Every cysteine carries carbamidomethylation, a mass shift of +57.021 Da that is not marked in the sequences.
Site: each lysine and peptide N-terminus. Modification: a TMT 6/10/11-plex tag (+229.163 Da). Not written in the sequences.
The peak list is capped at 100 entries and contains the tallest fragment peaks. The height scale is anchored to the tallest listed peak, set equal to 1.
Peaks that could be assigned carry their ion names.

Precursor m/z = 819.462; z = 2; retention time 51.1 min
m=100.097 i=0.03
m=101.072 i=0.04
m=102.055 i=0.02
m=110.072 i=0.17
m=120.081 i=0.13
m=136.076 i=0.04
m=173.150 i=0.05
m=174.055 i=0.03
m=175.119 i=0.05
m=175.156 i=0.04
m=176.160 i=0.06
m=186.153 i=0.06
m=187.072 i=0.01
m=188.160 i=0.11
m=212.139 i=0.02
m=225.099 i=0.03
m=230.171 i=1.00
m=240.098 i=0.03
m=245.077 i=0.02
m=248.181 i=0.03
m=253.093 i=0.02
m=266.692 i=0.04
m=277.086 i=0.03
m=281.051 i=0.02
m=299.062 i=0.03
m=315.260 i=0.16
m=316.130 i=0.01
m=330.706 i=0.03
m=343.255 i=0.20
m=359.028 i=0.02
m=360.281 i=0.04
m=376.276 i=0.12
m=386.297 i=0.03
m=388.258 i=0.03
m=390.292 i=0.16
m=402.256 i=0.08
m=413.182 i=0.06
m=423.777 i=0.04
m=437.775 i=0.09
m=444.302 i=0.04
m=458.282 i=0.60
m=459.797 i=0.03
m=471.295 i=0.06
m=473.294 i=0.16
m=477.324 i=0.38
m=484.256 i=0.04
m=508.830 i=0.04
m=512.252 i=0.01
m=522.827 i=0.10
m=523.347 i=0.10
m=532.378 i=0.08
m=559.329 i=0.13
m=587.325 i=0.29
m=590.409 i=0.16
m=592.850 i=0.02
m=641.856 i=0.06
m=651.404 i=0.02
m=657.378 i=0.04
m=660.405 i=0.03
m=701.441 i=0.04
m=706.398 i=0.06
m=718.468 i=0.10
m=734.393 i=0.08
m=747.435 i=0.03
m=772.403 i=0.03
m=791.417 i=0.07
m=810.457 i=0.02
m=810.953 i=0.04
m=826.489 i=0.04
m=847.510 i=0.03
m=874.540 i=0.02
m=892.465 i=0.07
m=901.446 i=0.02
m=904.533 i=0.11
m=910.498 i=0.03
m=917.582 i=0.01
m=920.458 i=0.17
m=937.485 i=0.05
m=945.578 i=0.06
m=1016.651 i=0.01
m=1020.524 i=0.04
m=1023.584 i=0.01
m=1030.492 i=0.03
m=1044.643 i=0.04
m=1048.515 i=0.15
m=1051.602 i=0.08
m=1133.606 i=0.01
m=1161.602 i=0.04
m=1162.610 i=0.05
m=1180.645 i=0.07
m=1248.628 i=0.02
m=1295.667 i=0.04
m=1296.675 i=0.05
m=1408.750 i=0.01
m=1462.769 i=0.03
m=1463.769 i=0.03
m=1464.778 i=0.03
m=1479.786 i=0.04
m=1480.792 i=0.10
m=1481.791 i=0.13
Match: unknown

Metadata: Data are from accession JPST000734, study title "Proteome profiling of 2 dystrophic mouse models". Organism of origin: Mus musculus. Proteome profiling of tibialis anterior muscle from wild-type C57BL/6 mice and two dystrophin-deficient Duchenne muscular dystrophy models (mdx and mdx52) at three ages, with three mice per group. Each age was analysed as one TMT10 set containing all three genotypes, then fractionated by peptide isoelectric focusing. Recorded for this sample: strain: C57BL/6 background; material: tibialis anterior muscle; health: mixed: healthy and Duchenne muscular dystrophy models; time: 16 weeks of age; multiplexed genotypes: wild type, mdx, mdx52 (3 mice each); fraction: IEF fraction 61. Digestion: trypsin. Data were collected with HCD fragmentation on Q Exactive.